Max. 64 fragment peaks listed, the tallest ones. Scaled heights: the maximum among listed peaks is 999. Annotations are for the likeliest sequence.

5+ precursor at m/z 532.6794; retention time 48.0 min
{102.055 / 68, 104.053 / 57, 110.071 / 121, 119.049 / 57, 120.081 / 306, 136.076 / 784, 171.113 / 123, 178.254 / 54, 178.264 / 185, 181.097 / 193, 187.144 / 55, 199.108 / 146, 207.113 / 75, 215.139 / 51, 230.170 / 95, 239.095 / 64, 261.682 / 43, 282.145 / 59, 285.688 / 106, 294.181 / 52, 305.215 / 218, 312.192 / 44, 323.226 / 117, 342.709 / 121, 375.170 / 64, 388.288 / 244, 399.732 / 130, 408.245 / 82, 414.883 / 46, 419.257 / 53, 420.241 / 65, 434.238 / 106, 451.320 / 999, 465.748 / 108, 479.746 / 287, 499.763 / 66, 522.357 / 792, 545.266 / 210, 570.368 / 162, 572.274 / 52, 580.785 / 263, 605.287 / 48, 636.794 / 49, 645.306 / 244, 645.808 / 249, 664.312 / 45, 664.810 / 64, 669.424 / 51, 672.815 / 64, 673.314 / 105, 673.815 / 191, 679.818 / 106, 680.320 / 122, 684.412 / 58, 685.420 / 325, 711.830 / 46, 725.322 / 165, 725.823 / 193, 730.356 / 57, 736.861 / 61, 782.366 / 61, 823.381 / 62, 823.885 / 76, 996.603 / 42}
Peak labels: 451.32 is y1+ | 522.36 is y2+ | 261.68 is y2++ | 685.42 is y3+ | 996.60 is y6+ | 570.37 is b2+ | 285.69 is b2++ | 684.41 is b3+ | 342.71 is b3++ | 399.73 is b4++ | 479.75 is b5++ | 545.27 is b6++ | 580.79 is b7++ | 645.31 is b8++ | 725.32 is b9++ | 572.27 is b7-NH3++ | 636.79 is b8-NH3++ | 823.38 is b11-H2O++ | 171.11 is internal TP-CO | 181.10 is internal TP-H2O | 187.14 is internal LT-CO | 199.11 is internal TP | 215.14 is internal LT | 294.18 is internal LTP-H2O | 312.19 is internal LTP | 375.17 is internal C(cam)LT | 102.06 is immonium E | 104.05 is immonium M | 110.07 is immonium H | 136.08 is immonium Y | 305.22 is whole tag | 645.81 is b8++ isotope | 725.82 is b9++ isotope | 823.89 is b11-H2O++ isotope
Possible identities:
1. K(tmtpro)HNNC(cam)MAEC(cam)LTPTIYAK(tmtpro) (0.60)
2. (tmtpro)-KHNNC(cam)MAEC(cam)LTPTIYAK(tmtpro) (0.40)
Same sequence; the site is what is uncertain.
Taxon: Mus musculus | Precursor neutral mass: 2658.361 Da

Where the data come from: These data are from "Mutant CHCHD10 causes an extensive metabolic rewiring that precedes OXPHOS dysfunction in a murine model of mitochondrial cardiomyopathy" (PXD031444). organism=Mus musculus. Conditions of this sample: material: heart. Digest: trypsin. Acquired on Orbitrap Fusion Lumos with HCD.